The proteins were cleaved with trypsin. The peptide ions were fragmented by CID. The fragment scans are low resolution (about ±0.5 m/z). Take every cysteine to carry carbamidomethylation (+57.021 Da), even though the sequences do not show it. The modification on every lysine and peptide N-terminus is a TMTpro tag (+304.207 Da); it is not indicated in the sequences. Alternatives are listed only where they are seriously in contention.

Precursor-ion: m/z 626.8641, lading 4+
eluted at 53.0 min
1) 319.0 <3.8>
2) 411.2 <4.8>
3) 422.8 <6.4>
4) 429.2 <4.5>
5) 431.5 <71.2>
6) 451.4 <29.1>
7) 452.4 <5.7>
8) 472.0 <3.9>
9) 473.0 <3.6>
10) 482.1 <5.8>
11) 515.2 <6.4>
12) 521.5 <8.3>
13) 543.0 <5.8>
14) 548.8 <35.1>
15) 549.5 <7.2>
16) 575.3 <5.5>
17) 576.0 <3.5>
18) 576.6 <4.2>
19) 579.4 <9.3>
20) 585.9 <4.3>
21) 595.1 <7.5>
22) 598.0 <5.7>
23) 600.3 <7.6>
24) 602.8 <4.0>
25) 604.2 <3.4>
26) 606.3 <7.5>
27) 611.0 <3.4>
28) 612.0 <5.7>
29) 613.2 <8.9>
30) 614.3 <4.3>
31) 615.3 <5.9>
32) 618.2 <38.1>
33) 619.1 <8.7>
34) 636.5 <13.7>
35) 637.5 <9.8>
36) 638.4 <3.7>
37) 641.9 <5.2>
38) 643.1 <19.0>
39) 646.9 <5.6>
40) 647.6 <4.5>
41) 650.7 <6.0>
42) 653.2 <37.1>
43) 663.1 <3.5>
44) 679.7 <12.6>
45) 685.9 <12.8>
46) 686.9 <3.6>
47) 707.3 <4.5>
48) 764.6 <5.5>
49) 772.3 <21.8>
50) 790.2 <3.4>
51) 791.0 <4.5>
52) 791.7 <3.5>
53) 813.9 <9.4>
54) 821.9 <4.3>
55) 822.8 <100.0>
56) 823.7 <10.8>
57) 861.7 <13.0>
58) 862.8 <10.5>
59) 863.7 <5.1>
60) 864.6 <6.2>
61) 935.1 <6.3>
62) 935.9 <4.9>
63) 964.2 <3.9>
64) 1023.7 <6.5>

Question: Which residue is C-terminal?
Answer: K = lysine.

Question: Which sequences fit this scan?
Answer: EFLSAKEETPGAGQK - 99%

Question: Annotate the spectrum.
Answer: [(431.5, "y6 2+"), (451.4, "y1"), (452.4, "y1 isotope"), (482.1, "y7 2+"), (579.4, "y2"), (611.0, "y9 2+"), (636.5, "y3"), (643.1, "b6 2+"), (764.6, "y5"), (772.3, "b8 2+"), (822.8, "b9 2+"), (861.7, "y6")]